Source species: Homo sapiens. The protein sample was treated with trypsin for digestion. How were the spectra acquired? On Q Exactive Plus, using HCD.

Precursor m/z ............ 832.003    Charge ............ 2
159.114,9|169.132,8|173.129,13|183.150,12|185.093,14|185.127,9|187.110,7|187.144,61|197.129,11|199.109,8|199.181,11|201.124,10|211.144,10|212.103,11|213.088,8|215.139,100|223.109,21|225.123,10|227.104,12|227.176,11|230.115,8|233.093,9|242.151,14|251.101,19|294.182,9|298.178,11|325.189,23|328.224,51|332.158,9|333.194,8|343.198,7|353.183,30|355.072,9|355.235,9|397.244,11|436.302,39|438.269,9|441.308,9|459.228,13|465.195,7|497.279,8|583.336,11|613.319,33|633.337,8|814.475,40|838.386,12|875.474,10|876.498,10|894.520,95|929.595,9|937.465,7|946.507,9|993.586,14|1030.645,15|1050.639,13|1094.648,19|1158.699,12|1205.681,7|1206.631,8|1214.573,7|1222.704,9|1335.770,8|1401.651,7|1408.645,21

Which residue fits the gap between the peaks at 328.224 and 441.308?
The peaks are 113.084 apart, matching leucine or isoleucine (L/I) with residue mass 113.084.

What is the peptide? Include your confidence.
  TIIIQTVPTLM(ox)PLAK(+8) 99%

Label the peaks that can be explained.
int. TV-CO at 173.129 | int. PL-CO at 183.150 | int. LA at 185.127 | a(2) at 187.144 | b(2)-H2O at 197.129 | int. PT at 199.109 | int. II-CO at 199.181 | int. TV at 201.124 | int. PL at 211.144 | int. QT-H2O at 212.103 | b(2) at 215.139 | int. II at 227.176 | int. QT at 230.115 | int. IQ at 242.151 | int. TVP at 298.178 | int. IQT-H2O at 325.189 | b(3) at 328.224 | int. IQT at 343.198 | int. IIQ at 355.235 | y(4) at 436.302 | b(4) at 441.308 | int. PTLM(ox) at 459.228 | y(5) at 583.336 | y(8) at 894.520 | y(9)-CH4SO at 929.595 | y(9) at 993.586 | y(10)-CH4SO at 1030.645 | y(10) at 1094.648 | y(11)-CH4SO at 1158.699 | y(11)-NH3 at 1205.681 | y(11) at 1222.704 | y(12) at 1335.770

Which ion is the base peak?
m/z 215.139 is assigned as b(2), that is, the first 2 residues (TI), charge 1+.

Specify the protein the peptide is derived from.
Cyclic AMP-dependent transcription factor ATF-6 alpha (ATF6, P18850), residues 202 to 216.